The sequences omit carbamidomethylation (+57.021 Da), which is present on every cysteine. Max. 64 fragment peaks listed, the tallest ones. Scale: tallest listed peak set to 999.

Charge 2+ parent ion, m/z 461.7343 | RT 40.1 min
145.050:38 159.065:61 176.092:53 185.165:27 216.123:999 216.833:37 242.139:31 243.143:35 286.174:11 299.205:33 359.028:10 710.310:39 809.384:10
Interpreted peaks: 710.310 (y6), 809.384 (y7), 185.165 (a2)
Candidate: LVDFDSAR
Assignment confidence: 90%
Modifications: none
Molecular formula: C40H63N11O14
Precursor error: -1.7 ppm
Intensity explained: 5%
Bond coverage: 2 of 7
Order not shown by the fragments: D3-R8

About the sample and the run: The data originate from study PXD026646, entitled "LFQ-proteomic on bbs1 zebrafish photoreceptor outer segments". Derived from Danio rerio. The digesting enzyme was trypsin. Fragmentation was carried out by HCD, with Q Exactive HF as the instrument.